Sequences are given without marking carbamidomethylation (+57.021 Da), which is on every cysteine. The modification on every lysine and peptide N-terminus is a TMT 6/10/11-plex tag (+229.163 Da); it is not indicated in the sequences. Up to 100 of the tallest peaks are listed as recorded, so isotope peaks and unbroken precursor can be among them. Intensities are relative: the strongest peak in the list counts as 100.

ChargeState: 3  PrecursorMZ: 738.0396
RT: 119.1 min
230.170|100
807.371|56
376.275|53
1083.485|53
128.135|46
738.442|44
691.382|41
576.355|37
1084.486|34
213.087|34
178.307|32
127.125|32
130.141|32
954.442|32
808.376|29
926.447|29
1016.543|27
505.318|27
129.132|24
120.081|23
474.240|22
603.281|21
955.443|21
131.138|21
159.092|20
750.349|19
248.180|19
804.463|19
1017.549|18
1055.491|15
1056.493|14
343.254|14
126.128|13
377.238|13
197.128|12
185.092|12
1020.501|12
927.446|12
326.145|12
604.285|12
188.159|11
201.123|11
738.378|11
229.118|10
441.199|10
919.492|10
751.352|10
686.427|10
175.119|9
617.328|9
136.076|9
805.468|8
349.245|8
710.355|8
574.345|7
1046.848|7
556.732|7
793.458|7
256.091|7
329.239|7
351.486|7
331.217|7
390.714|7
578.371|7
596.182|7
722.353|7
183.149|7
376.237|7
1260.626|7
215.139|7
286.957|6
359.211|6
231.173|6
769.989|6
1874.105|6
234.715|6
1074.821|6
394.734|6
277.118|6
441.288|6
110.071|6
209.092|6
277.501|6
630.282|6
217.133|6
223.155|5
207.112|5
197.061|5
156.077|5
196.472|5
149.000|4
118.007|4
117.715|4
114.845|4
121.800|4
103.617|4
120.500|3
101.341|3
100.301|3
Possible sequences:
* EDEFGFEIPDIDAEK, probability 99%
Mods: only the fixed ones
Theoretical neutral mass: 2211.0989 Da
Error: -0.9 ppm
Cleavages seen: 14 of 14
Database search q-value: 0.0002
Protein's organism: Mus musculus
Precursor neutral mass: 2211.097 Da
Peptide ends: one end was not made by the enzyme
Stretches of unproven order: none
Assigned peaks: y1+ 376.275, y2+ 505.318, y3+ 576.355, y4+ 691.382, y5+ 804.463, y6+ 919.492, y7+ 1016.543, b1+ 359.211, b2+ 474.240, b3+ 603.281, b4+ 750.349, b5+ 807.371, b6+ 954.442, b7+ 1083.485, a1+ 331.217, a4+ 722.353, a6+ 926.447, a7+ 1055.491, internal-PD-CO 185.092, internal-DI-CO 201.123, internal-PD 213.087, internal-DI 229.118, internal-EF 277.118, internal-PDID 441.199, immonium F 120.081, tag ion 230.170, reporter ion 126.128, reporter ion 127.125, reporter ion 128.135, reporter ion 129.132, reporter ion 130.141, reporter ion 131.138, tag ion iso1 231.173, b3+ iso1 604.285, b4+ iso1 751.352, y5+ iso1 805.468, b5+ iso1 808.376, a6+ iso1 927.446, b6+ iso1 955.443, y7+ iso1 1017.549, a7+ iso1 1056.493, b7+ iso1 1084.486

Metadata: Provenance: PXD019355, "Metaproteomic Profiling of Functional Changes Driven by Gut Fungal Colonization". The sample is from Mus musculus. Sample conditions: material: jejunal tissue. The protease used was trypsin. Instrument: Orbitrap Fusion Lumos; fragmentation: HCD.